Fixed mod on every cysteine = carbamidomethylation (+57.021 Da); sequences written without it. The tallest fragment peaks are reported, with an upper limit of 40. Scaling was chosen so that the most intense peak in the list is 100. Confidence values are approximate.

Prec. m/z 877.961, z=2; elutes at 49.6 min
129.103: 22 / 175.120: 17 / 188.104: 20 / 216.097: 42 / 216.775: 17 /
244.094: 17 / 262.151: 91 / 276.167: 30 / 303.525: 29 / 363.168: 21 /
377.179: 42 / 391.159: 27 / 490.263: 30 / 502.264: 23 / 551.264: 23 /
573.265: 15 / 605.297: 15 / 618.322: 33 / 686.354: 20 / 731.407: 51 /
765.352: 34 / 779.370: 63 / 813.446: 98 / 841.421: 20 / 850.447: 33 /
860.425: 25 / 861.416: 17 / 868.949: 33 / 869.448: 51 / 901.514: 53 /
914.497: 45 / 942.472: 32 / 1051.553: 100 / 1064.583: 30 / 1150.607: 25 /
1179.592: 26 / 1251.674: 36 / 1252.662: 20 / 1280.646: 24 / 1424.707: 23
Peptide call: GADFITVHTPLTPETR, secure, 99%
Elemental formula: C78H123N21O25 | Theoretical neutral mass: 1753.8999 Da | Backbone bonds with an ion: 10 of 15 | Source protein: D-3-phosphoglycerate dehydrogenase (serA, A0ABT6TF53) | Residues: 195-210 | Precursor neutral mass: 1753.907 Da
Matched peaks: y1 at 175.12; a3 at 216.10; b3 at 244.09; y2 at 276.17; a4 at 363.17; b4 at 391.16; y4 at 502.26; b6 at 605.30; b12-H2O²⁺ at 618.32; b7-H2O at 686.35; y7 at 813.45; b8 at 841.42; parent-H2O²⁺ at 868.95; parent-NH3²⁺ at 869.45; y8 at 914.50; b9 at 942.47; y9 at 1051.55; y11 at 1251.67

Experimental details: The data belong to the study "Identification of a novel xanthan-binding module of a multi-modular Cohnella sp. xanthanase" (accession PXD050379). The sample material stems from Cohnella sp. Recorded for this sample: strain: 56 VKM B-36720; genome: JAZDQE000000000; material: culture supernatant (secretome); extract: in-gel tryptic digest. Proteolysis was carried out with trypsin. Spectra were recorded on Q Exactive HF using HCD fragmentation.